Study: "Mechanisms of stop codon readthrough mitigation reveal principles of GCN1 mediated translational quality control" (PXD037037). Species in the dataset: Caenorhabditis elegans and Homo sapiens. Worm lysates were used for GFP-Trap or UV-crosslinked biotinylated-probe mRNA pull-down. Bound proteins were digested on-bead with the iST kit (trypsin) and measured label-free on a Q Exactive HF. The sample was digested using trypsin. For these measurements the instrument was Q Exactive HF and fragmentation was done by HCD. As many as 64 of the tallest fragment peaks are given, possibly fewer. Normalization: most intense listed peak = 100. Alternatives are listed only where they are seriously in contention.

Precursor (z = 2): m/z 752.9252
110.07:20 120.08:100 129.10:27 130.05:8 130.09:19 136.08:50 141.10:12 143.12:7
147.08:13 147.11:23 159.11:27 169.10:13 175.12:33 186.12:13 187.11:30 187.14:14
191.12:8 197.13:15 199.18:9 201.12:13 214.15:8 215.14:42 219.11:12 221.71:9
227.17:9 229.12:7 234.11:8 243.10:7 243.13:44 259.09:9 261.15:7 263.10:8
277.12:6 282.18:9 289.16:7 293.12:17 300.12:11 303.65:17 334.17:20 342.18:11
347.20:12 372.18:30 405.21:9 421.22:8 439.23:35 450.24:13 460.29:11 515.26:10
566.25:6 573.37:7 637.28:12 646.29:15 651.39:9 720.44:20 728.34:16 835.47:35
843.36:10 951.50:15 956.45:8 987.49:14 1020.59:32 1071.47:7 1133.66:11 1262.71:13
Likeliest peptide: IEEIK[Carbamidomethyl]DFLLTAR, probability 90%
Mods: carbamidomethylation on K5
Formula: C68H113N17O21
Mass error: +4.1 ppm
Cleavages seen: 9 of 11
Protein match: Large ribosomal subunit protein eL38 (RPL38, P63173)
Location: 5-16
Protein's organism: Homo sapiens
Order not fixed by the main ion series: I1-E2, T10-A11
Ion assignments:
175.12	y_1
347.20	y_3
460.29	y_4
573.37	y_5
720.44	y_6
835.47	y_7
1020.59	y_8
1133.66	y_9
1262.71	y_10
243.13	b_2
372.18	b_3
215.14	a_2
120.08	immonium F